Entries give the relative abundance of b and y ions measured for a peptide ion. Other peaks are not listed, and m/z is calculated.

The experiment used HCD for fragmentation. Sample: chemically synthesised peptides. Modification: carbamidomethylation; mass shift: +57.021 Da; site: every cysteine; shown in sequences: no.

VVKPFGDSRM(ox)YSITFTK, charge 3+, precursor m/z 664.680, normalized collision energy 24
• 147.113 → 23 (y1)
• 199.144 → 54 (b2)
• 248.160 → 21 (y2)
• 327.239 → 19 (b3)
• 395.229 → 10 (y3)
• 424.292 → 6 (b4)
• 496.277 → 12 (y4)
• 625.316 → 300 (y10²⁺)
• 692.340 → 4 (b12²⁺)
• 696.393 → 4 (y6)
• 711.340 → 16 (y12²⁺)
• 743.409 → 95 (b7)
• 748.882 → 4 (b13²⁺)
• 784.874 → 27 (y13²⁺)
• 799.406 → 11 (b14²⁺)
• 833.401 → 1000 (y14²⁺)
• 872.940 → 11 (b15²⁺)
• 897.448 → 191 (y15²⁺)
• 923.464 → 16 (b16²⁺)
• 946.982 → 13 (y16²⁺)
• 1249.625 → 6 (y10)

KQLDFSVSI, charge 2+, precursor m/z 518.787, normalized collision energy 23
• 132.102 → 254 (y1)
• 219.134 → 1000 (y2)
• 257.161 → 7 (b2)
• 318.202 → 36 (y3)
• 360.190 → 14 (b6²⁺)
• 370.245 → 38 (b3)
• 405.234 → 22 (y4)
• 409.724 → 28 (b7²⁺)
• 453.240 → 161 (b8²⁺)
• 485.272 → 38 (b4)
• 552.303 → 14 (y5)
• 632.340 → 77 (b5)
• 667.330 → 8 (y6)
• 719.372 → 173 (b6)
• 780.414 → 5 (y7)
• 818.441 → 915 (b7)
• 905.473 → 337 (b8)

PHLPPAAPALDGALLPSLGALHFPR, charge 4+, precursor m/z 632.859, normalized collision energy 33
• 175.119 → 32 (y1)
• 235.119 → 214 (b2)
• 271.658 → 27 (b5²⁺)
• 272.172 → 113 (y2)
• 278.653 → 14 (y4²⁺)
• 307.176 → 33 (b6²⁺)
• 335.195 → 11 (y5²⁺)
• 342.695 → 86 (b7²⁺)
• 348.203 → 110 (b3)
• 365.542 → 29 (y10³⁺)
• 370.714 → 10 (y6²⁺)
• 391.221 → 193 (b8²⁺)
• 399.224 → 38 (y7²⁺)
• 419.240 → 139 (y3)
• 426.740 → 117 (b9²⁺)
• 445.256 → 34 (b4)
• 455.767 → 63 (y8²⁺)
• 483.282 → 28 (b10²⁺)
• 499.283 → 66 (y9²⁺)
• 540.795 → 43 (b11²⁺)
• 542.309 → 20 (b5)
• 547.809 → 1000 (y10²⁺)
• 556.299 → 117 (y4)
• 569.306 → 125 (b12²⁺)
• 583.333 → 23 (y17³⁺)
• 604.351 → 269 (y11²⁺)
• 613.346 → 180 (b6)
• 615.684 → 147 (y18³⁺)
• 639.363 → 32 (y19³⁺)
• 660.893 → 74 (y12²⁺)
• 669.383 → 53 (y5)
• 684.383 → 818 (b7)
• 696.411 → 31 (y13²⁺)
• 724.922 → 85 (y14²⁺)
• 740.420 → 37 (y6)
• 782.436 → 87 (y15²⁺)
• 797.442 → 216 (y7)
• 838.978 → 43 (y16²⁺)
• 852.473 → 228 (b9)
• 874.496 → 25 (y17²⁺)
• 910.526 → 51 (y8)
• 923.023 → 27 (y18²⁺)
• 965.557 → 31 (b10)
• 997.558 → 83 (y9)
• 1080.584 → 11 (b11)
• 1094.611 → 701 (y10)
• 1137.605 → 12 (b12)
• 1207.695 → 59 (y11)
• 1320.779 → 13 (y12)
• 1321.726 → 22 (b14)

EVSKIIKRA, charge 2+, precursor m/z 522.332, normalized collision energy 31
• 229.118 → 199 (b2)
• 364.761 → 191 (y6²⁺)
• 374.251 → 214 (y3)
• 408.277 → 644 (y7²⁺)
• 457.811 → 250 (y8²⁺)
• 477.808 → 145 (b8²⁺)
• 487.335 → 720 (y4)
• 600.419 → 1000 (y5)
• 728.514 → 319 (y6)
• 815.546 → 970 (y7)

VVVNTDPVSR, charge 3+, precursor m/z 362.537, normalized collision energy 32
• 175.119 → 330 (y1)
• 199.144 → 513 (b2)
• 337.677 → 245 (y6²⁺)
• 394.698 → 120 (y7²⁺)
• 458.272 → 63 (y4)
• 573.299 → 332 (y5)
• 674.347 → 838 (y6)
• 788.390 → 1000 (y7)
• 887.458 → 85 (y8)

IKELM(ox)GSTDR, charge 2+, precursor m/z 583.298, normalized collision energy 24
• 175.119 → 216 (y1)
• 242.186 → 468 (b2)
• 268.127 → 5 (y5²⁺)
• 290.146 → 14 (y2)
• 341.645 → 6 (y6²⁺)
• 371.229 → 230 (b3)
• 391.194 → 26 (y3)
• 398.187 → 5 (y7²⁺)
• 462.708 → 11 (y8²⁺)
• 478.226 → 38 (y4)
• 484.313 → 76 (b4)
• 526.756 → 832 (y9²⁺)
• 535.247 → 266 (y5)
• 631.348 → 102 (b5)
• 682.282 → 265 (y6)
• 688.370 → 14 (b6)
• 775.402 → 13 (b7)
• 795.367 → 339 (y7)
• 876.450 → 8 (b8)
• 924.409 → 1000 (y8)
• 991.477 → 138 (b9)
• 1052.504 → 24 (y9)

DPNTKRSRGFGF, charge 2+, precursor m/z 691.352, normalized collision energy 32
• 166.086 → 7 (y1)
• 213.087 → 13 (b2)
• 223.108 → 4 (y2)
• 477.767 → 8 (y8²⁺)
• 478.257 → 9 (b8²⁺)
• 585.312 → 9 (y10²⁺)
• 633.839 → 1000 (y11²⁺)
• 670.331 → 10 (y6)

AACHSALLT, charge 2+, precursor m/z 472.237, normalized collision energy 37
• 120.066 → 834 (y1)
• 143.081 → 42 (b2)
• 233.150 → 176 (y2)
• 264.105 → 14 (b5²⁺)
• 299.624 → 22 (b6²⁺)
• 303.112 → 73 (b3)
• 356.166 → 4 (b7²⁺)
• 440.171 → 217 (b4)
• 504.303 → 9 (y5)
• 527.203 → 496 (b5)
• 598.240 → 1000 (b6)
• 711.324 → 556 (b7)
• 824.408 → 16 (b8)

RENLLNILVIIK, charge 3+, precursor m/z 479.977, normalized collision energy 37
• 147.113 → 220 (y1)
• 260.197 → 258 (y2)
• 373.281 → 143 (y3)
• 400.194 → 542 (b3)
• 472.349 → 175 (y4)
• 513.278 → 1000 (b4)
• 585.433 → 220 (y5)
• 626.362 → 212 (b5)
• 698.517 → 43 (y6)
• 740.405 → 390 (b6)
• 812.560 → 122 (y7)
• 853.489 → 41 (b7)

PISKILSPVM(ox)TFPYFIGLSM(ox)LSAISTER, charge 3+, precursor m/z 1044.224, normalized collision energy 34
• 175.119 → 562 (y1)
• 211.144 → 356 (b2)
• 270.181 → 72 (b5²⁺)
• 298.176 → 303 (b3)
• 304.162 → 100 (y2)
• 405.209 → 181 (y3)
• 418.766 → 92 (b8²⁺)
• 426.271 → 383 (b4)
• 492.241 → 864 (y4)
• 539.355 → 336 (b5)
• 541.818 → 169 (b10²⁺)
• 605.325 → 302 (y5)
• 652.439 → 535 (b6)
• 676.362 → 500 (y6)
• 739.471 → 645 (b7)
• 763.394 → 1000 (y7)
• 876.479 → 669 (y8)
• 935.592 → 212 (b9)
• 1023.514 → 346 (y9)
• 1082.628 → 97 (b10)
• 1110.546 → 644 (y10)
• 1223.630 → 137 (y11)
• 1280.651 → 807 (y12)
• 1330.744 → 538 (b12)
• 1393.736 → 334 (y13)
• 1540.804 → 167 (y14)
• 1737.928 → 440 (b15)
• 1800.920 → 166 (y16)

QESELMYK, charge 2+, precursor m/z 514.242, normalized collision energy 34
• 147.113 → 557 (y1)
• 258.108 → 53 (b2)
• 310.176 → 1000 (y2)
• 385.691 → 19 (y6²⁺)
• 441.217 → 501 (y3)
• 474.183 → 16 (b4)
• 554.301 → 429 (y4)
• 683.343 → 121 (y5)
• 770.375 → 461 (y6)
• 899.418 → 73 (y7)